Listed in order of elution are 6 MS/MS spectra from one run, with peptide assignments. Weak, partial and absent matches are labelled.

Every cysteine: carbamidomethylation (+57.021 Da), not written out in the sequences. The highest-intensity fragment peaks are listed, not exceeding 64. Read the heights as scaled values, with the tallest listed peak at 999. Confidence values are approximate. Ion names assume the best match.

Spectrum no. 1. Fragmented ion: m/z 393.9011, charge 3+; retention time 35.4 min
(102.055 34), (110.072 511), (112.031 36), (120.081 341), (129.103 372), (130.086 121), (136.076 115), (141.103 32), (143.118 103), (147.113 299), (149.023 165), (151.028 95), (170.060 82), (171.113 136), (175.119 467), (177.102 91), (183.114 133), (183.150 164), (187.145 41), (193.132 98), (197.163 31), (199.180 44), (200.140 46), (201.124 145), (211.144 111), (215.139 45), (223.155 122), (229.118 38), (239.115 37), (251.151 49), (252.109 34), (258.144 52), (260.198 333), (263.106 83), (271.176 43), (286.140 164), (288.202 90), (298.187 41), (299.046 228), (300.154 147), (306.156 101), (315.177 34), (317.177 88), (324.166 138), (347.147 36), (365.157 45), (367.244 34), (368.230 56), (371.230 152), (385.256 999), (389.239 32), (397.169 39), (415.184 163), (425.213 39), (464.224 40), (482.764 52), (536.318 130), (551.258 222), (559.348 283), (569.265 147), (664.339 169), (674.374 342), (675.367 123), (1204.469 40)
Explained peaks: 385.256 (y3), 110.072 (Imm-H), 175.119 (y1), 551.258 (b6-18), 664.339 (b7-18), 371.230 (int(GSII)), 569.265 (b6), 324.166 (b3), 306.156 (b3-18), 193.132 (y3^2), 288.202 (y2), 368.230 (y3-17), 258.144 (int(GSI)), 271.176 (y2-17), 464.224 (b5-18), 425.213 (b4), 367.244 (y3-18)
Peptide: SVHTGSIIPIR
Conf.: high, 99%
Protein match: Polysaccharide deacetylase (TPE_0306, S5ZJS2) | Measured neutral mass: 1178.681 Da

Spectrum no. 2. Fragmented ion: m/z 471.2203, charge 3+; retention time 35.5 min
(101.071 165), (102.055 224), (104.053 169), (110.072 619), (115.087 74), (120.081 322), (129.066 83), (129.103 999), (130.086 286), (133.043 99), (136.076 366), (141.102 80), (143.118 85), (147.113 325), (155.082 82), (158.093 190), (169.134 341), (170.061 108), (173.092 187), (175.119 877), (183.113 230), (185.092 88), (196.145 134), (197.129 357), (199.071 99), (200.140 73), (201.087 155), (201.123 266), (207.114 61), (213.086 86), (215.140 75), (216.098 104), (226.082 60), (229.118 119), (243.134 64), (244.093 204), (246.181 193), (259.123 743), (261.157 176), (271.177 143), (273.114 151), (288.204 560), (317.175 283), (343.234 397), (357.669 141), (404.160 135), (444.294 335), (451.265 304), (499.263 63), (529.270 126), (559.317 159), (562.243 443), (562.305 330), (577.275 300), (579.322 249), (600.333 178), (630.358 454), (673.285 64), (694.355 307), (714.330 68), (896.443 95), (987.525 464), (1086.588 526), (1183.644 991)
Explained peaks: 175.119 (y1), 288.204 (y2), 136.076 (Imm-Y), 562.305 (y4-17), 694.355 (y5), 451.265 (y3), 579.322 (y4), 158.093 (y1-17), 101.071 (Imm-Q), 271.177 (y2-17), 404.160 (b3), 133.043 (a1)
Peptide: CKDWQDQYLR
Conf.: high, 98%
Protein match: Protein GrpE (grpE, S5ZVZ4) | Measured neutral mass: 1410.639 Da

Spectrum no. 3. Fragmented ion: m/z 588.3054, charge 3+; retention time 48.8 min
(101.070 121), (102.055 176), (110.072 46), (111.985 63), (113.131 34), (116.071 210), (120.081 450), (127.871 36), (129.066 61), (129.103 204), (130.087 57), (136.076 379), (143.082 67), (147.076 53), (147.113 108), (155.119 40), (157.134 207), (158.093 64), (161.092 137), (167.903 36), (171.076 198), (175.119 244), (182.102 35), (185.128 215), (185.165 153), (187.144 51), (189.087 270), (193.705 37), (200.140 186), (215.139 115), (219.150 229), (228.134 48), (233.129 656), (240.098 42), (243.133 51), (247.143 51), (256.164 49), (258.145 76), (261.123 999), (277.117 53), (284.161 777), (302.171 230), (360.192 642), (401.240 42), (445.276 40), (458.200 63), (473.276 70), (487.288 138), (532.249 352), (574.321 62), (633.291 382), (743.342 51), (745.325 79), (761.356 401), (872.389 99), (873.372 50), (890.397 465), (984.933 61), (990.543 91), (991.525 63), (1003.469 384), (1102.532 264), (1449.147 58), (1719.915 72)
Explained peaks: 261.123 (int(PY)), 284.161 (b3-18), 233.129 (int(PY-28)), 360.192 (int(VPY)), 890.397 (y8), 761.356 (y7), 1003.469 (y9), 633.291 (y6), 136.076 (Imm-Y), 532.249 (y5), 189.087 (b2), 1102.532 (y10), 175.119 (y1), 302.171 (b3), 171.076 (b2-18), 102.055 (Imm-E), 161.092 (a2), 101.070 (Imm-Q), 215.139 (int(TL)), 872.389 (y8-18), 473.276 (int(LVPY)), 158.093 (y1-17), 458.200 (y4-17), 187.144 (int(TL-28)), 243.133 (int(IE)), 743.342 (y7-18), 873.372 (y8-17), 401.240 (b4)
Peptide: STLVPYVIEQTGNGER
Conf.: high, 99%
Protein match: ATP-dependent Clp protease proteolytic subunit (clpP, S6A8C4) | Measured neutral mass: 1761.894 Da

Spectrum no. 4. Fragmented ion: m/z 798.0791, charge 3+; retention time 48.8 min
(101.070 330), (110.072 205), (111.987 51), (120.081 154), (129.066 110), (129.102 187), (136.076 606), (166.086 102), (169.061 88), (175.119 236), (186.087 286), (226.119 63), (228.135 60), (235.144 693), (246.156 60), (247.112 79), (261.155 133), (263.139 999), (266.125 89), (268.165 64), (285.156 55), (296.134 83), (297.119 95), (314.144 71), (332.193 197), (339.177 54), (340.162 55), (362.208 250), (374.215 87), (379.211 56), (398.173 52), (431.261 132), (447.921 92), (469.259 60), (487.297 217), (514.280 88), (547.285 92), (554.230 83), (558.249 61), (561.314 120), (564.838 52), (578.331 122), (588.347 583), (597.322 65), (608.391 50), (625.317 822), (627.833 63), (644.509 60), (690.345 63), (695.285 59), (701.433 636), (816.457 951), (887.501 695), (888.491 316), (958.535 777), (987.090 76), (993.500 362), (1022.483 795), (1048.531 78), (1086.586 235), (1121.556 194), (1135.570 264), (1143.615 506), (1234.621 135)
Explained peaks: 816.457 (y7), 625.317 (b5), 1022.483 (b9), 958.535 (y9), 887.501 (y8), 701.433 (y6), 588.347 (y5), 1143.615 (y11), 101.070 (Imm-Q), 186.087 (int(QG)), 175.119 (y1), 1086.586 (y10), 487.297 (y4), 110.072 (Imm-H), 1121.556 (b10), 561.314 (b5-64), 266.125 (int(HQ)), 374.215 (y3), 247.112 (b2), 314.144 (int(QGQ)), 597.322 (a5), 226.119 (int(QP)), 627.833 (y12-17^2), 228.135 (int(VQ)), 246.156 (y2), 379.211 (int(IHQ)), 285.156 (int(GVQ))
Peptide: VM(ox)IHQPWGGVQGQAADITIQAR
Conf.: high, 99%
Protein match: ATP-dependent Clp protease proteolytic subunit (clpP, S6A8C4) | Measured neutral mass: 2391.215 Da

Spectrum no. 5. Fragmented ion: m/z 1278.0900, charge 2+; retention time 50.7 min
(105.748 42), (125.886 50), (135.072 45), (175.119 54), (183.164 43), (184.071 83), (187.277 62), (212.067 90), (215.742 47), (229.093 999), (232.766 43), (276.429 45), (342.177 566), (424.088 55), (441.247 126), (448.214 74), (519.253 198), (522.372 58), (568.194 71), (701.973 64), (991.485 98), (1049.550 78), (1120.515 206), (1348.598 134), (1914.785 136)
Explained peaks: 229.093 (b2), 342.177 (b3), 1120.515 (y11), 519.253 (y5), 441.247 (b4), 991.485 (y10), 212.067 (b2-17), 448.214 (y4), 175.119 (y1)
Peptide: NNIVTVNYCELDESGNTIAGSER
Conf.: fairly high, 90%
Protein match: Trigger factor (tig, S5ZTX2) | Measured neutral mass: 2554.165 Da

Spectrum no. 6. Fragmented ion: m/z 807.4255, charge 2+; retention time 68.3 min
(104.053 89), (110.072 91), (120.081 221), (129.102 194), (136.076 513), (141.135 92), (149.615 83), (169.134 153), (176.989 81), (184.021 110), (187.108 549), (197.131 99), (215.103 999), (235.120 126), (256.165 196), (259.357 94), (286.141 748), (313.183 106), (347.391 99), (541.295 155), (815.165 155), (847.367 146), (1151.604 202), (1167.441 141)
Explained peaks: 215.103 (b2), 286.141 (b3), 187.108 (a2), 256.165 (int(AIA)), 129.102 (y1-18), 541.295 (b6), 847.367 (y7), 110.072 (Imm-H), 104.053 (Imm-M)
Peptide: DVAIAAILHDIGM(ox)MK
Conf.: low, 45%
Close rivals: DVAIAAILHDIGMM(ox)K [low, 45%]
The fragments leave the site open.
Protein match: HD-GYP domain-containing protein (TPE_1180, S5ZU33) | Measured neutral mass: 1612.836 Da

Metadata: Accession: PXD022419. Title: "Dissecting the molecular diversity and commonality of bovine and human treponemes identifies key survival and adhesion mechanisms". Conditions of this sample: organism: Treponema pedis; material: cell pellet. Protein digestion was performed with trypsin. MS instrument: Q Exactive.